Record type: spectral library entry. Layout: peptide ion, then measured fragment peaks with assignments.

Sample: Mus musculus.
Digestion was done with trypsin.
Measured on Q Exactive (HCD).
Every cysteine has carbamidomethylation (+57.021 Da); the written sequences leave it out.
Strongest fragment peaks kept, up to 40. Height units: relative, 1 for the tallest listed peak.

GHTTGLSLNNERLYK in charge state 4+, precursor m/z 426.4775
120.0814   0.11
129.1027   0.31 y1-H2O
130.0867   0.28 y1-NH3
136.0761   1.00 imm(Y)
147.1132   0.33 y1
167.0934   0.12 a2
173.1289   0.88 internal-LS-CO
178.0618   0.12
195.0883   0.40 b2
201.1240   0.16 internal-LS
235.1446   0.76
263.1385   0.15
270.1507   0.17
296.1358   0.11 b3
310.1764   0.11 y2
313.1897   0.10
349.1914   0.14
361.2034   0.15
411.7279   0.13 y6++
418.1834   0.14
436.1948   0.42 b5-H2O
454.2052   0.54 b5
460.2352   0.24 y7-NH3++
468.7496   0.80 y7++
477.2509   0.10
525.2920   0.38 y8++
549.2786   0.13 b6-H2O
560.2963   0.11 y9-NH3++
567.2896   0.21 b6
568.8080   0.80 y9++
579.3622   0.12 y4
590.3344   0.96
627.3235   0.10
689.4031   0.23
708.4039   0.10 y5
740.2797   0.15
790.3863   0.10
822.4481   0.24 y6
919.4694   0.13 y7-NH3
936.4918   0.39 y7
Estimated confidence: 99%

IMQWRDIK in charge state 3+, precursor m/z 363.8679
84.0453   0.09 imm(Q-NH3)
84.0816   0.40 imm(K-NH3)
86.0973   1.00 imm(L/I)
101.0716   0.03 imm(Q)
102.0554   0.06
104.0535   0.14 imm(M)
120.0814   0.11
129.1028   0.38 y1-H2O
130.0867   0.15 y1-NH3
136.0762   0.08
147.1131   0.26 y1
149.0745   0.05
169.1339   0.15
175.1192   0.07
215.1394   0.03
217.1378   0.10 a2
242.1870   0.04 y2-H2O
260.1066   0.04 internal-MQ
260.1976   0.31 y2
298.1695   0.03
333.6886   0.16
354.6965   0.05
390.2301   0.15
414.2307   0.06 y6-H2O++
414.7246   0.05 y6-NH3++
423.2349   0.04 y6++
445.7460   0.05
454.7524   0.04
488.7569   0.19 y7++
490.2708   0.04
545.7883   0.03
554.7952   0.03
555.2943   0.04
569.2490   0.05
580.2869   0.04
586.2735   0.09 internal-QWRD
611.3318   0.05
717.3064   0.24
717.4112   0.05 y5
718.3007   0.07
Estimated confidence: 99%